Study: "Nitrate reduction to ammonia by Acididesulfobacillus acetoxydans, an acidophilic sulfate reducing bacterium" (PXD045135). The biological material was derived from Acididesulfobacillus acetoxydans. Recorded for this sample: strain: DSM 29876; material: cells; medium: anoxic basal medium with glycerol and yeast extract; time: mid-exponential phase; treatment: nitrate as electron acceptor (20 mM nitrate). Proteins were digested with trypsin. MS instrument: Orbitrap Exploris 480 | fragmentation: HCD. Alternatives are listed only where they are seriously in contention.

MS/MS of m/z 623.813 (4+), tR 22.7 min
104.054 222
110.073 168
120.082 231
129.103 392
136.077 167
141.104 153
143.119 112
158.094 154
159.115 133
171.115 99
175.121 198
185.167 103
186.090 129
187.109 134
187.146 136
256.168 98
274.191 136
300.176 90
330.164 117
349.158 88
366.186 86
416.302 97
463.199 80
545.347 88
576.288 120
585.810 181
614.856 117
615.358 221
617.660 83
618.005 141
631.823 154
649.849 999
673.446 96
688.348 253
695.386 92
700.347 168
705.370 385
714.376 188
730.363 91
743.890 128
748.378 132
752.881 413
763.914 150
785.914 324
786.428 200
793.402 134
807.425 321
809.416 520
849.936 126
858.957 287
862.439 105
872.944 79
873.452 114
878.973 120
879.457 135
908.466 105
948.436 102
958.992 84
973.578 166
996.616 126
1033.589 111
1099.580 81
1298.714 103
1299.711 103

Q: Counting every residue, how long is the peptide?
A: Length: 21 residues.

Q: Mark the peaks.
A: y10++ (649.849); y1-H2O (129.103); y11-H2O++ (705.370); y13++ (807.425); F immonium (120.082); M immonium (104.054); y11++ (714.376); H immonium (110.073); Y immonium (136.077); a2 (158.094); y12++ (763.914); y20+++ (793.402); b7 (748.378); b2 (186.090); b5 (576.288); y14++ isotope (873.452); y15++ (908.466); b9-H2O (948.436); y3 (416.302); y5 (673.446); b7-H2O (730.363); b3 (349.158); y4 (545.347); y16++ (958.992); b4 (463.199); y14++ (872.944)

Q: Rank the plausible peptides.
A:
1. NAYNITAMSVEPEDFHKEIRK (near certain, 99%)

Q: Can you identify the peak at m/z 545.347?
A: The signal at m/z 545.347 is annotated y4: the last 4 residues (EIRK), charge 1+.

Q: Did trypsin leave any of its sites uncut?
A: Total missed: 2 (after K17 and R20).